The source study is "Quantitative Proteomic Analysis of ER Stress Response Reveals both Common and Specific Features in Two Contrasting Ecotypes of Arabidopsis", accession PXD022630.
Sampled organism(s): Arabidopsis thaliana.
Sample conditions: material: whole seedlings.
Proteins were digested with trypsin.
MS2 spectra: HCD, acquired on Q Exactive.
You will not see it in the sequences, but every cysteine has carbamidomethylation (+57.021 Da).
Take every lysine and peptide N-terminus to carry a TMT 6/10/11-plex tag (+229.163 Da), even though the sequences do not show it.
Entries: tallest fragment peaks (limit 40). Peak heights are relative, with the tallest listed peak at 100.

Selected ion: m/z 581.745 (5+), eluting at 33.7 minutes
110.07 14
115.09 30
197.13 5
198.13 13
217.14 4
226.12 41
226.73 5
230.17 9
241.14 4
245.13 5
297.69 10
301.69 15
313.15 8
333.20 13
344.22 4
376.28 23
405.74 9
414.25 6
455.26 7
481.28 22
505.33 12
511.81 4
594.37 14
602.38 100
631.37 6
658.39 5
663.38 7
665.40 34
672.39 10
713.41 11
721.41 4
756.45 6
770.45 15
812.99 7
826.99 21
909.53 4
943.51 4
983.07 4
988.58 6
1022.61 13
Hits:
1) NHLAPFLPSHPVIPTGGIPQPEK (99%)
Modifications: only the fixed ones
Formula: C130[13C]8H216N32[15N]2O34
Intensity explained: 87%
Backbone bonds with an ion: 14 of 22
Order not fixed by the main ion series: P5-F6, P8-H10, P11-V12, P14-G17, P19-Q20
Peak identities:
- 376.28: y(1) +K
- 505.33: y(2) +E
- 602.38: y(3) +P
- 301.69: y(3)^2
- 414.25: y(5)^2 +PQ
- 344.22: b(1) +N
- 481.28: b(2) +H
- 241.14: b(2)^2
- 594.37: b(3) +L
- 297.69: b(3)^2
- 665.40: b(4) +A
- 333.20: b(4)^2
- 909.53: b(6) +PF
- 455.26: b(6)^2
- 1022.61: b(7) +L
- 511.81: b(7)^2
- 672.39: b(10)^2 +PSH
- 770.45: b(12)^2 +PV
- 826.99: b(13)^2 +I
- 983.07: b(17)^2
- 713.41: y(4)-NH3
- 405.74: y(5)-NH3^2
- 663.38: b(10)-H2O^2
- 197.13: internal PV
- 198.13: internal PQ-CO
- 217.14: internal PF-CO
- 226.12: internal PQ
- 245.13: internal PF
- 313.15: internal PTGG
- 631.37: internal PSHPVI
- 110.07: immonium H
- 230.17: whole tag